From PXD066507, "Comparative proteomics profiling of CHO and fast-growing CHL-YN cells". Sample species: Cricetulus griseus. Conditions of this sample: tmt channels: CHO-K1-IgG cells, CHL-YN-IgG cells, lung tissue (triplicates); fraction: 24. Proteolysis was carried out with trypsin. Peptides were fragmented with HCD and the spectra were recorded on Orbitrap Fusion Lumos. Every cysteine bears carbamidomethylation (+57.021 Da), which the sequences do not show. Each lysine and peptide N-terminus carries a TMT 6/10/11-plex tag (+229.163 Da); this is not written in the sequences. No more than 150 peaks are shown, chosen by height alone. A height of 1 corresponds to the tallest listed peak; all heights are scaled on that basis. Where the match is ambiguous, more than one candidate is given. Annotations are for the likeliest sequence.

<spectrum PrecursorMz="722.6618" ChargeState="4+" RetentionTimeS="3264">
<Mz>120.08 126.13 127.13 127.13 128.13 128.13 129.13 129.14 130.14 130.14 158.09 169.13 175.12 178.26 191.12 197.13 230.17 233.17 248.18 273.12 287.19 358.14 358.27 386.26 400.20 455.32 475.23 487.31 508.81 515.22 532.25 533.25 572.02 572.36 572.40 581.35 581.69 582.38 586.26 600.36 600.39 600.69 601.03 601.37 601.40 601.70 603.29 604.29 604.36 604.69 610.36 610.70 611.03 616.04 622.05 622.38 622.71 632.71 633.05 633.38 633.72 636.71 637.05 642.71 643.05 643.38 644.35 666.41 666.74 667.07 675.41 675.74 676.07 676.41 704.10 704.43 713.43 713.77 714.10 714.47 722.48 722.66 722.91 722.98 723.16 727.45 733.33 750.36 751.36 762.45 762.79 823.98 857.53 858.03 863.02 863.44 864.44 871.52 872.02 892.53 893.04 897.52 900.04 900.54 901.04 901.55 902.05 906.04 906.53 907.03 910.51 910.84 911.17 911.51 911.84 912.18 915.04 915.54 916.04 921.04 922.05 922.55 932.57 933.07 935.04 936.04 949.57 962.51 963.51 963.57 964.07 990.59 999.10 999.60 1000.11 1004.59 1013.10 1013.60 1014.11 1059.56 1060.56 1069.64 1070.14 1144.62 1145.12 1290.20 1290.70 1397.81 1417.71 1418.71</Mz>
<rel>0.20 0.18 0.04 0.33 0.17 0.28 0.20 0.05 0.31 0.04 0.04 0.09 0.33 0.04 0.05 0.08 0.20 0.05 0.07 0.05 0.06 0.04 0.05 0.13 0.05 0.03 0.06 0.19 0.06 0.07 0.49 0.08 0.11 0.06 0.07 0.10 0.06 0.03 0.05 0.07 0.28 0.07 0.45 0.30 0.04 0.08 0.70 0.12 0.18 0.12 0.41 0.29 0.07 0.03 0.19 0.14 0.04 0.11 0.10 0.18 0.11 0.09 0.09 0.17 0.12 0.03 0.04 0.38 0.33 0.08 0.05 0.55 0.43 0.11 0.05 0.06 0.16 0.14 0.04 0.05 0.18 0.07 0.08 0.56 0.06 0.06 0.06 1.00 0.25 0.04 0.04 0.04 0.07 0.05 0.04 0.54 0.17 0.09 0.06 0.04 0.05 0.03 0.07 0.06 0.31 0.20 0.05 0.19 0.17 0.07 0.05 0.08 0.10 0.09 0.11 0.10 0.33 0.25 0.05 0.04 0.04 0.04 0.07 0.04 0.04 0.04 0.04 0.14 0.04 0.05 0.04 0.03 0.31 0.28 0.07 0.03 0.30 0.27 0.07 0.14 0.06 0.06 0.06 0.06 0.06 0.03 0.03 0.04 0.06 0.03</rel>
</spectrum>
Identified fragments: 175.12: y1 | 475.23: y4 | 532.25: y5 | 603.29: y6 | 750.36: y7 | 863.44: y8 | 962.51: y9 | 1059.56: y10 | 1417.71: y14 | 1144.62: y19 2+ | 287.19: b1 | 386.26: b2 | 487.31: b3 | 600.39: b4 | 508.81: b7 2+ | 871.52: b12 2+ | 581.35: b12 3+ | 915.04: b13 2+ | 610.36: b13 3+ | 963.57: b14 2+ | 642.71: b14 3+ | 1013.10: b15 2+ | 675.74: b15 3+ | 1069.64: b16 2+ | 713.43: b16 3+ | 762.45: b17 3+ | 158.09: y1-NH3 | 273.12: y2-NH3 | 400.20: y3-H2O | 515.22: y5-NH3 | 586.26: y6-NH3 | 733.33: y7-NH3 | 582.38: b4-H2O | 727.45: b9-NH3 2+ | 863.02: b12-NH3 2+ | 906.04: b13-H2O 2+ | 1004.59: b15-NH3 2+ | 358.27: a2 | 572.40: a4 | 722.66: precursor 4+ | 169.13: PV-CO internal | 197.13: PV internal | 358.14: GGQD internal | 455.32: PK internal | 120.08: imm F | 230.17: whole tag | 126.13: reporter | 127.13: reporter | 127.13: reporter | 128.13: reporter | 128.13: reporter | 129.13: reporter | 129.14: reporter | 130.14: reporter | 130.14: reporter | 533.25: y5 M+1 | 581.69: b12 3+ M+1 | 604.29: y6 M+1 | 610.70: b13 3+ M+1 | 611.03: b13 3+ M+2 | 643.05: b14 3+ M+1 | 643.38: b14 3+ M+2 | 676.07: b15 3+ M+1 | 676.41: b15 3+ M+2 | 713.77: b16 3+ M+1 | 714.10: b16 3+ M+2 | 722.91: precursor 4+ M+1 | 723.16: precursor 4+ M+2 | 751.36: y7 M+1 | 762.79: b17 3+ M+1 | 864.44: y8 M+1 | 872.02: b12 2+ M+1 | 906.53: b13-H2O 2+ M+1 | 907.03: b13-H2O 2+ M+2 | 915.54: b13 2+ M+1 | 916.04: b13 2+ M+2 | 963.51: y9 M+1 | 964.07: b14 2+ M+1 | 1013.60: b15 2+ M+1 | 1014.11: b15 2+ M+2 | 1060.56: y10 M+1 | 1070.14: b16 2+ M+1 | 1145.12: y19 2+ M+1 | 1418.71: y14 M+1
Ranked matches: {"GVTIPYRPKPSSSPVIFAGGQDR": "secure"}
Formula: C125[13C]8H213N33[15N]2O36; Mass error: +2.1 ppm; Matched intensity: 64%; Bond coverage: 15 of 22; Measured neutral mass: 2886.618 Da